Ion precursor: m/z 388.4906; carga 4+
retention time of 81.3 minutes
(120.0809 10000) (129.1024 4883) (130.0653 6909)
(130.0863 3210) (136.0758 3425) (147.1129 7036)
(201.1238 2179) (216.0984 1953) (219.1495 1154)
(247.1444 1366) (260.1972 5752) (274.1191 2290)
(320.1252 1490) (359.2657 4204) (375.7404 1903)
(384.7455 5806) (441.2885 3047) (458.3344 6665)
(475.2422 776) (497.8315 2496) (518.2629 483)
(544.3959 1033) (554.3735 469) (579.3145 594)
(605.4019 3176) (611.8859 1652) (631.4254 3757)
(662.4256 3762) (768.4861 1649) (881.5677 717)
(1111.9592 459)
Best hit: QSLVELLIRPVQR
Assignment confidence: good
Mods: none | Formula: C69H123N21O19 | Precursor error: +1.9 ppm | Explained intensity: 18% | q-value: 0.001 | Species: Homo sapiens
Annotation:
(120.0809 10000)(?) (129.1024 4883)(?) (130.0653 6909)(?)
(130.0863 3210)(?) (136.0758 3425)(?) (147.1129 7036)(?)
(201.1238 2179)(?) (216.0984 1953)(b_2) (219.1495 1154)(?)
(247.1444 1366)(?) (260.1972 5752)(?) (274.1191 2290)(?)
(320.1252 1490)(?) (359.2657 4204)(?) (375.7404 1903)(?)
(384.7455 5806)(y_6 2+) (441.2885 3047)(y_7 2+) (458.3344 6665)(?)
(475.2422 776)(?) (497.8315 2496)(y_8 2+) (518.2629 483)(?)
(544.3959 1033)(?) (554.3735 469)(?) (579.3145 594)(?)
(605.4019 3176)(?) (611.8859 1652)(y_10 2+) (631.4254 3757)(?)
(662.4256 3762)(?) (768.4861 1649)(y_6) (881.5677 717)(y_7)
(1111.9592 459)(?)

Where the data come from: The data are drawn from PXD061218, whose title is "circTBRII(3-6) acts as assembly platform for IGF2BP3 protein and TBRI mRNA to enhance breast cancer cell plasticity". Derived from Homo sapiens. The protein sample was treated with trypsin for digestion. Data were collected with HCD fragmentation on Orbitrap Exploris 480.